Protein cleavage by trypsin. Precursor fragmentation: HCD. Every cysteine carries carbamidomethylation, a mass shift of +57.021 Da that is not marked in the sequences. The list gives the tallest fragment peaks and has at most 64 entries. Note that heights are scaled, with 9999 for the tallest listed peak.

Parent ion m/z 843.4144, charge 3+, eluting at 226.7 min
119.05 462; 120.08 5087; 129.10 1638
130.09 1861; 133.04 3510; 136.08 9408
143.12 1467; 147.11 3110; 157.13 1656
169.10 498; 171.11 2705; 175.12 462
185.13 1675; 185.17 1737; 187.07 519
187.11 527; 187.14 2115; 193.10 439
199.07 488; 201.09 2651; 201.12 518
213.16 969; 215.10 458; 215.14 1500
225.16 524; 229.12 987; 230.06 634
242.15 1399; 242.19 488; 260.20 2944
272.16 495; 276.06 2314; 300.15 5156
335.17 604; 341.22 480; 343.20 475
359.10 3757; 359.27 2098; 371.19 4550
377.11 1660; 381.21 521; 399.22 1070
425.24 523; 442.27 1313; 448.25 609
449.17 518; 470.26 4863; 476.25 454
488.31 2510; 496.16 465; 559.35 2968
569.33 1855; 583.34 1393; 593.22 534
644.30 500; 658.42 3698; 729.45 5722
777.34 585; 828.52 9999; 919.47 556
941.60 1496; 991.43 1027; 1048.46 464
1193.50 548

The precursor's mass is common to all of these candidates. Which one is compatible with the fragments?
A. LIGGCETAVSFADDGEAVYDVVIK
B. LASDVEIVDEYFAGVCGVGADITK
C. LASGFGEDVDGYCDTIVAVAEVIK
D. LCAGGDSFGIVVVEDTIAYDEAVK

(C)
Number of matched b and y ions: 4 for A, 3 for B, 15 for C and 1 for D.

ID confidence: almost certain, 99%
Fragment annotation: 147.11 is y1 +K; 260.20 is y2 +I; 359.27 is y3 +V; 488.31 is y4 +E; 559.35 is y5 +A; 658.42 is y6 +V; 729.45 is y7 +A; 828.52 is y8 +V; 941.60 is y9 +I; 185.13 is b2 +LA; 272.16 is b3 +S; 476.25 is b5 +GF; 777.34 is b8 +GED; 991.43 is b10 +VD; 1048.46 is b11 +G; 129.10 is y1-H2O; 130.09 is y1-NH3; 242.19 is y2-H2O; 644.30 is b7-H2O; 1193.50 is b12-H2O; 157.13 is a2; 448.25 is a5; 143.12 is internal VA-CO; 171.11 is internal VA; 185.17 is internal IV-CO; 187.07 is internal GE; 187.11 is internal DV-CO; 187.14 is internal TI-CO; 201.09 is internal AE; 201.12 is internal EV-CO; 213.16 is internal IV; 215.10 is internal DV; 215.14 is internal TI; 229.12 is internal EV; 242.15 is internal AVA; 276.06 is internal CD; 300.15 is internal VAE; 341.22 is internal VAVA; 359.10 is internal CDT-H2O; 371.19 is internal AVAE; 377.11 is internal CDT; 399.22 is internal VAEV; 449.17 is internal FGED; 120.08 is immonium F; 133.04 is immonium C(cam); 136.08 is immonium Y